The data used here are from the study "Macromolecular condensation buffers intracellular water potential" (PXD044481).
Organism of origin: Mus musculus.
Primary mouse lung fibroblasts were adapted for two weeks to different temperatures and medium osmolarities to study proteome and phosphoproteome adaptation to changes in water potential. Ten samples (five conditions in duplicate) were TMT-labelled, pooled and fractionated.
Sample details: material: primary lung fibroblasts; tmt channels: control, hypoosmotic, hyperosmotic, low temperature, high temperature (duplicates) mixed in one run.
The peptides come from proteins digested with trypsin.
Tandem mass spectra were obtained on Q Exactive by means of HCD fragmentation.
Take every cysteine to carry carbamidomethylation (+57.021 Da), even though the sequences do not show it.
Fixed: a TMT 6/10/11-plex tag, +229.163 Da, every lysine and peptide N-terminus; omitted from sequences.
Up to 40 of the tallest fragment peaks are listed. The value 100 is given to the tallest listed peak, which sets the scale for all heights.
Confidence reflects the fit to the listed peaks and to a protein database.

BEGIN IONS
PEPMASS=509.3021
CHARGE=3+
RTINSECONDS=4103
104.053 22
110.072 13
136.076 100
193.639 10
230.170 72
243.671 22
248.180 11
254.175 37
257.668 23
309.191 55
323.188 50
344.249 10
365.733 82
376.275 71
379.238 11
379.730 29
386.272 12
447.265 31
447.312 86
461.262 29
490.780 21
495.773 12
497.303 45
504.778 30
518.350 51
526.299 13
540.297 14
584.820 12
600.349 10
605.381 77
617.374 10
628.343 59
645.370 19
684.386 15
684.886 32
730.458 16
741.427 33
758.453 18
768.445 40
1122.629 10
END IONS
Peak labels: 104.05: imm M; 136.08: imm Y; 193.64: b1++; 230.17: cleaved tag; 257.67: b2++; 323.19: b3++; 376.28: y1; 379.73: b4++; 386.27: b1; 447.31: y2; 461.26: b5++; 495.77: b6-H2O++; 497.30: b2-NH3; 504.78: b6++; 518.35: y3; 540.30: b7++; 605.38: y4; 617.37: a3; 628.34: b3-NH3; 645.37: b3; 730.46: a4; 741.43: b4-NH3; 758.45: b4; 768.45: y5
Proposed peptides:
- RQMIYSAAK (0.99)
PTMs: only the fixed ones
Molecular formula: C62[13C]8H118N16[15N]2O17S
Mass error: -0.5 ppm
Matched intensity: 71%
Backbone bonds with an ion: 8 of 8
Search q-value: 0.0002
Organism: Mus musculus
Precursor neutral mass: 1524.884 Da